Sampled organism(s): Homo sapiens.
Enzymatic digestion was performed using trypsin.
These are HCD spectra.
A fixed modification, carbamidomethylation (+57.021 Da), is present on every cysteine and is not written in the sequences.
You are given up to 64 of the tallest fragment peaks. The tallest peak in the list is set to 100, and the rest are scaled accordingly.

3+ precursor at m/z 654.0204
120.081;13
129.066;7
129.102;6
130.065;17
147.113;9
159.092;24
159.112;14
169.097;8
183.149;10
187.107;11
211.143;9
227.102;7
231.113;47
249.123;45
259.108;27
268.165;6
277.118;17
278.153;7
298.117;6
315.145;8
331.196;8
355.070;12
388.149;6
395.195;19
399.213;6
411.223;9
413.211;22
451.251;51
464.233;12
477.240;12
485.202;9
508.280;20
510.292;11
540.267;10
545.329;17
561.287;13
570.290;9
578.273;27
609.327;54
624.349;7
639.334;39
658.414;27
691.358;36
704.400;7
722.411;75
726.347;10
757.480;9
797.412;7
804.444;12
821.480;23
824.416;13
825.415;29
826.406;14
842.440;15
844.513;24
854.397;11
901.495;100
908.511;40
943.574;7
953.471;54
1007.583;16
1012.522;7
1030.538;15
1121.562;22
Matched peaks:
147.11 → y1 +K
395.20 → y3 +M(ox)T
508.28 → y4 +L
609.33 → y5 +T
722.41 → y6 +L
821.48 → y7 +V
908.51 → y8 +S
1007.58 → y9 +V
268.17 → b3 +VPA
510.29 → b5 +LE
639.33 → b6 +E
825.42 → b7 +W
953.47 → b8 +Q
129.10 → y1-H2O
331.20 → y3-CH4SO
545.33 → y5-CH4SO
658.41 → y6-CH4SO
704.40 → y6-H2O
757.48 → y7-CH4SO
844.51 → y8-CH4SO
1121.56 → b10-H2O
411.22 → int. PALE
540.27 → int. PALEE
726.35 → int. PALEEW
159.09 → immonium W
Interpretation: VPALEEWQVSVLTLM(ox)TK [99%]
Mods: oxidation on M15; Chemical formula: C89H146N20O27S; Precursor error: +0.3 ppm; Intensity explained: 46%; Taxon: Homo sapiens; Precursor neutral mass: 1959.039 Da